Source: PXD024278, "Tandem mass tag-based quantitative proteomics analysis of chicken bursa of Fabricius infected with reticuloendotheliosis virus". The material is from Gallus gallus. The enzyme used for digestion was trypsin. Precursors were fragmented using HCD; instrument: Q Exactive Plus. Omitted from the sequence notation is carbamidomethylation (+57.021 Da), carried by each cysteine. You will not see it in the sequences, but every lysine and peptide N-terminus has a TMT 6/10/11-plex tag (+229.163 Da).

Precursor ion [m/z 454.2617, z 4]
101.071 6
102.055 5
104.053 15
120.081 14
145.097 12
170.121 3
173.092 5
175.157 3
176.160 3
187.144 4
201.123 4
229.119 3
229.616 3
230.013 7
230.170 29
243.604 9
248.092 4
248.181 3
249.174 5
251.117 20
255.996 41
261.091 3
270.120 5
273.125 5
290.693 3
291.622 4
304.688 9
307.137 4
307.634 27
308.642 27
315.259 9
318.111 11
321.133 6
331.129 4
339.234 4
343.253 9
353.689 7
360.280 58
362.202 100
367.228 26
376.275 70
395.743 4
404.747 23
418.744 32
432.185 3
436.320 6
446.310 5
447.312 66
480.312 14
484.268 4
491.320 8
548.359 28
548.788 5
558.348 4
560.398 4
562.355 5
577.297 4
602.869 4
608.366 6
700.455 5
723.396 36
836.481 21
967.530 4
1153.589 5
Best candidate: HLQDLMEGLTAK, very high, 99%
Formula: C74[13C]8H138N18[15N]2O23S
Calculated monoisotopic mass: 1813.0173 Da
Error: +0.2 ppm
Explained intensity: 61%
Bonds covered: 11 of 11
Order not fixed by the main ion series: none
What each peak is: immonium Q at 101.071; immonium E at 102.055; immonium M at 104.053; int TA-CO at 145.097; int TA at 173.092; int DL-CO at 201.123; int DL at 229.119; intact tag at 230.170; int ME at 261.091; b3++ at 304.688; int MEG at 318.111; a1+ at 339.234; b4-NH3++ at 353.689; b4++ at 362.202; b1+ at 367.228; y1+ at 376.275; b5++ at 418.744; y2+ at 447.312; b2+ at 480.312; b6++ at 484.268; y3+ at 548.359; b7++ at 548.788; b8++ at 577.297; b3+ at 608.366; y5-H2O+ at 700.455; b4+ at 723.396; b5+ at 836.481; b6+ at 967.530; b8+ at 1153.589